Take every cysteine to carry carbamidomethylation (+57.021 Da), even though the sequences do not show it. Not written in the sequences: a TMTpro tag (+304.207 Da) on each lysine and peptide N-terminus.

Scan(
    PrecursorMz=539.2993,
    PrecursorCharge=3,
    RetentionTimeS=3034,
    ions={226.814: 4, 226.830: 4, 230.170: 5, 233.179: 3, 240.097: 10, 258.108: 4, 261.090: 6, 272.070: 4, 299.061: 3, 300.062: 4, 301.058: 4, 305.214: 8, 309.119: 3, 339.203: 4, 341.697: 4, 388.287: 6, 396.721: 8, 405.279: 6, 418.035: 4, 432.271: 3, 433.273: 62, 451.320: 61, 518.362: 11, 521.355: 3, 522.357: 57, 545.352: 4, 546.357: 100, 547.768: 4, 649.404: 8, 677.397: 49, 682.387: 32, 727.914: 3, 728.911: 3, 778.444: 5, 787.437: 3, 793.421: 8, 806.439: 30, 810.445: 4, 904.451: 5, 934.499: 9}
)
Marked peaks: 451.32 y1+ +K, 522.36 y2+ +A, 682.39 y3+ +C, 341.70 y3++, 810.45 y4+ +Q, 433.27 b1+ +Q, 546.36 b2+ +L, 677.40 b3+ +M, 806.44 b4+ +E, 934.50 b5+ +Q, 793.42 y4-NH3+, 405.28 a1+, 518.36 a2+, 649.40 a3+, 778.44 a4+, 240.10 int(EQ-H2O), 258.11 int(EQ), 261.09 int(ME), 305.21 cleaved tag
ID: QLMEQCAK (confidence 99%)
Formula: C56[13C]14H120N14[15N]4O20S2 | Explained intensity: 85% | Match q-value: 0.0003

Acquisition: Digestion enzyme: trypsin. The spectra were recorded on Orbitrap Fusion Lumos.